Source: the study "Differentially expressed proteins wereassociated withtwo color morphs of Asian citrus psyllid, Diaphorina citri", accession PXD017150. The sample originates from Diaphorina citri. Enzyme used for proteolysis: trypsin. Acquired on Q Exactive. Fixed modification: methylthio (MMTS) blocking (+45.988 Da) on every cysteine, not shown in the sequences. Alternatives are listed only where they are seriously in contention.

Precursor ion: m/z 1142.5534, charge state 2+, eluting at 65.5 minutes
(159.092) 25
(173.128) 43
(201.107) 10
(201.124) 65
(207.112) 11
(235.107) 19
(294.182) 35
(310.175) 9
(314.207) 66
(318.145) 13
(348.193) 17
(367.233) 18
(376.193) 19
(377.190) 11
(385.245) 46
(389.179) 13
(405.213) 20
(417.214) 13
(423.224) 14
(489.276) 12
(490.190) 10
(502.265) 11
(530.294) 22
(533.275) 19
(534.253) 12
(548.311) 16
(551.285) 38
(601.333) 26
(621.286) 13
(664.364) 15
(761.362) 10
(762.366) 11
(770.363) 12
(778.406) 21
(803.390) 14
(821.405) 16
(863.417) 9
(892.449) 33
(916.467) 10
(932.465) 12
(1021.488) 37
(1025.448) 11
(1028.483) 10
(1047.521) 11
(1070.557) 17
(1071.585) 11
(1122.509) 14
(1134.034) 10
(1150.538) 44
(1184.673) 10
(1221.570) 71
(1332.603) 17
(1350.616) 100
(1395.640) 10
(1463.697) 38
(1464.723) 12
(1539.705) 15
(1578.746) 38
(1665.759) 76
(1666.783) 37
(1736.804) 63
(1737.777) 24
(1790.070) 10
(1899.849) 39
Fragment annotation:
294.18	y2
423.22	y3
551.29	y4
664.36	y5
778.41	y6
892.45	y7
1021.49	y8
1150.54	y9
1221.57	y10
1350.62	y11
1463.70	y12
1578.75	y13
1665.76	y14
1736.80	y15
1899.85	y16
201.12	b2
314.21	b3
385.25	b4
548.31	b5
821.41	b8
405.21	y3-H2O
533.28	y4-H2O
534.25	y4-NH3
1332.60	y11-H2O
367.23	b4-H2O
530.29	b5-H2O
601.33	b6-H2O
803.39	b8-H2O
916.47	b9-H2O
173.13	a2
1134.03	p-NH3^2+
207.11	int AY-CO
235.11	int AY
348.19	int LAY
Best match: TVLAYASDIEAEENNIQEFK
ID confidence: almost certain
Modifications: none
Calculated monoisotopic mass: 2283.0907 Da
Bond coverage: 17 of 19
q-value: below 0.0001
Protein match: Maternal protein exuperantia (LOC103506757, A0A1S4E8I1)
Protein positions: 240-259
Protein's organism: Diaphorina citri